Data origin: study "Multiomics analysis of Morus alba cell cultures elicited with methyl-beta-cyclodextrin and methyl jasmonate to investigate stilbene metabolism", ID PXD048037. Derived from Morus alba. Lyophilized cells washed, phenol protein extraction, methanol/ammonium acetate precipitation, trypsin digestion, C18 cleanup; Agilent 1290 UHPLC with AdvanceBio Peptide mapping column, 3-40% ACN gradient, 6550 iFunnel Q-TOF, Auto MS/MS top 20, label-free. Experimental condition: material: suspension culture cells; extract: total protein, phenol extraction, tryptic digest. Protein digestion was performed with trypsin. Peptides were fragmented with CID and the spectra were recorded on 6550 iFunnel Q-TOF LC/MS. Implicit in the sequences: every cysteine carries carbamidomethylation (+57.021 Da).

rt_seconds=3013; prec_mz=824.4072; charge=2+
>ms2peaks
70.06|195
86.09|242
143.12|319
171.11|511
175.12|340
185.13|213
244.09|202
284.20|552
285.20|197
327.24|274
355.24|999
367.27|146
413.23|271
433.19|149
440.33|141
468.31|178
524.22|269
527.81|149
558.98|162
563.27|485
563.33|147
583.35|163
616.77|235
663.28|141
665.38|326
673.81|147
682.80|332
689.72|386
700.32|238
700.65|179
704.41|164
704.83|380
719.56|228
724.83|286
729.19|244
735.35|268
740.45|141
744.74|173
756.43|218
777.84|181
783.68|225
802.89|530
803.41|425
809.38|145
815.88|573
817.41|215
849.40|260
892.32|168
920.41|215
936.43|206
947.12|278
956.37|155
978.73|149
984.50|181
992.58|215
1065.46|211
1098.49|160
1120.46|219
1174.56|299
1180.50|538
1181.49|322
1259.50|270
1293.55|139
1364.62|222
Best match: GILAIDESNATCGK(+43.01)R
Reliability: 90%
Other candidates: none
Modified residues: carbamylation on K14 | Formula: C66H114N22O25S | Calculated mass: 1646.8046 Da | Mass error: -2.9 ppm | Backbone bonds with an ion: 11 of 14
Interpreted peaks:
355.24	b4
815.88	p-NH3++
284.20	b3
1180.50	y10
171.11	b2
563.27	y4
175.12	y1
682.80	y12++
143.12	a2
327.24	a4
413.23	LAID internal
735.35	y6
849.40	y7
86.09	imm L/I
1364.62	y12
1065.46	y9
936.43	y8
984.50	b10
468.31	b5
583.35	b6
673.81	y12-H2O++